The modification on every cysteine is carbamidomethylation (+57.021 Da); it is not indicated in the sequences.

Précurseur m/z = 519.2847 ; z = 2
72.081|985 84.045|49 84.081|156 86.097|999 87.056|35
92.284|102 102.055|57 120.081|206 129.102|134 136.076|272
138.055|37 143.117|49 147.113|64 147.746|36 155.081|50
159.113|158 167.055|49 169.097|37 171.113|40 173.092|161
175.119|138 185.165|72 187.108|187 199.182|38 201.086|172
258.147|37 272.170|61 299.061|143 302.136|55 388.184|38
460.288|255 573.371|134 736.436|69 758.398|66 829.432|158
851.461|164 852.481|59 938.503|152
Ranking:
#1 VSDYIATLR [firm, 99%]
Modifications: none; Precursor error: -0.4 ppm; Share of listed intensity explained: 67%; Cleavages seen: 6 of 8
Peak annotations:
175.119: y1
460.288: y4
573.371: y5
736.436: y6
851.461: y7
938.503: y8
187.108: b2
302.136: b3
169.097: b2-H2O
159.113: a2
155.081: AT-H2O internal
173.092: AT internal
72.081: V immonium
86.097: L/I immonium
136.076: Y immonium

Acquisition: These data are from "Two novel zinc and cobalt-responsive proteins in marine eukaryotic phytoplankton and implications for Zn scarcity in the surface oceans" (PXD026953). The study asks how marine diatoms respond at the proteome level to scarce zinc and cobalt, and identifies two Zn/Co responsive proteins (ZCRP-A and ZCRP-B). In this dataset, Thalassiosira pseudonana cultures grown with added zinc (no cobalt) or with a range of added cobalt (no zinc) were analysed by label-free global proteomics. Sample details: organism: Thalassiosira pseudonana; strain: CCMP1335; material: whole cells; treatment: zinc added (no cobalt); time: log phase; medium: EDTA-buffered trace metal seawater medium. The digesting enzyme was trypsin. The instrument used was Q Exactive.